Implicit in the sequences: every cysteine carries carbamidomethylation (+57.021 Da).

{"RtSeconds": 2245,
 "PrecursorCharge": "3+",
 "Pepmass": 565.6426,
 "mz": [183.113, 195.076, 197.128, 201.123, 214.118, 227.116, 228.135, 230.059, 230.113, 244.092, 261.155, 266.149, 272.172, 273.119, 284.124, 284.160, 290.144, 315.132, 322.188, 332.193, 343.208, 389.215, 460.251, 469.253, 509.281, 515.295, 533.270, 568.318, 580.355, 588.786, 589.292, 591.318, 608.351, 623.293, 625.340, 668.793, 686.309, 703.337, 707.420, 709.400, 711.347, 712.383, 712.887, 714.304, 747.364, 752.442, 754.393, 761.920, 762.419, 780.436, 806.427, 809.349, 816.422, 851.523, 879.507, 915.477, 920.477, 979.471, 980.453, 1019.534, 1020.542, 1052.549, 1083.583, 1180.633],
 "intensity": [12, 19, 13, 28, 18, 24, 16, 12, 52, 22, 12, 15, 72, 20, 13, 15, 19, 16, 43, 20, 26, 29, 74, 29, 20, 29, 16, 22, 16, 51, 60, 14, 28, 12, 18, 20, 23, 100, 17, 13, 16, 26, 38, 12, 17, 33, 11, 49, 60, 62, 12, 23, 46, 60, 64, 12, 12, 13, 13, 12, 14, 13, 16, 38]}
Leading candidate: ATVSRPPAVLNEAVDR, 0.99
PTMs: none
Formula: C72H123N23O24
Calculated mass: 1693.9111 Da
Error: -3.0 ppm
Intensity explained: 53%
Backbone bonds with an ion: 12 of 15
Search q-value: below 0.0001
Source protein: Tyrosine aminotransferase (LMXM_36_2360, E9AT13)
Location: 423-438
Protein's organism: Leishmania mexicana
Observed mass: 1693.906 Da
Residues the ladder does not order: A1-T2, S4-R5, D15-R16
Assigned peaks: internal TV-18 183.113; internal TV 201.123; internal LN 228.135; internal NE 244.092; internal PPA 266.149; y2-17 273.119; y2 290.144; internal NEA 315.132; internal VSR 343.208; y3 389.215; y4 460.251; b5 515.295; y5 589.292; y6-17 686.309; y6 703.337; b7 709.400; y13(2+) 712.383; y13(2+) iso1 712.887; a8 752.442; y14(2+) 761.920; b8-18 762.419; b8 780.436; y7 816.422; b9 879.507; y10 1083.583; y11 1180.633

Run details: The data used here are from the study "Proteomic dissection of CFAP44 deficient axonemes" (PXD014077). The sample derives from Leishmania mexicana MHOM/GT/2001/U1103. Recorded for this sample: strain: MHOM/GT/2001/U1103 Cas9 T7; material: flagellar skeletons (axonemes) of promastigotes; genotype: parental (Cas9 T7); extract: detergent- and salt-insoluble flagellar skeleton fraction. The peptides result from digestion with trypsin. MS instrument: Q Exactive | fragmentation: HCD.